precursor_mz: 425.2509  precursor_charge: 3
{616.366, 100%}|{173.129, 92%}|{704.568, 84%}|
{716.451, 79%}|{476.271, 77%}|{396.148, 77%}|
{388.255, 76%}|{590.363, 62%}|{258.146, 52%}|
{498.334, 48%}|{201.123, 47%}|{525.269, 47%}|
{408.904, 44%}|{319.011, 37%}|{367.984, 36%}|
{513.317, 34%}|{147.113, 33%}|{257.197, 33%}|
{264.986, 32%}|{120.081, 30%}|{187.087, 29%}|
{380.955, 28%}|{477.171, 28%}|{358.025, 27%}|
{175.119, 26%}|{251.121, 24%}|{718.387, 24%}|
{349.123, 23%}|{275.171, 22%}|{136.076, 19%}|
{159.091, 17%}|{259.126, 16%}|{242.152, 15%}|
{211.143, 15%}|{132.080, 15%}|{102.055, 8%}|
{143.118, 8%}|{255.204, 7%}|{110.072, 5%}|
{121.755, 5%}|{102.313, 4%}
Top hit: SIVGTSLEVIQK - 90%
Molecular formula: C56H100N14O19
Mass error: +1.5 ppm
Share of listed intensity explained: 29%
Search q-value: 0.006
From protein: Large ribosomal subunit protein eL24-related N-terminal domain-containing protein (CHLRE_09g391097v5, A0A2K3DE61)
Location: 108-119
Species: Chlamydomonas reinhardtii
Residues whose order the peaks leave open: S1-I2, V3-L7, E8-V9
Annotation: 147.113 y1, 275.171 y2, 388.255 y3, 616.366 y5, 201.123 b2, 258.146 y2-NH3, 173.129 a2, 102.055 imm. E

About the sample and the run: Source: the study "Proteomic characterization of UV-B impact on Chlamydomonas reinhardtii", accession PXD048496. Sample organism: Chlamydomonas reinhardtii. The study examines how UV-B exposure changes the proteome of the green alga Chlamydomonas reinhardtii, with attention to photoprotection and light-harvesting complex proteins. Cells were exposed to UV-B or kept under a UV-B-blocking filter, both under dim white light, for 16 h, in three biological replicates each. Conditions of this sample: material: cells, membrane-enriched pellet; treatment: UV-B; time: 16 h; medium: High Salt Medium. The digest was prepared with trypsin. The instrument used was Q Exactive HF.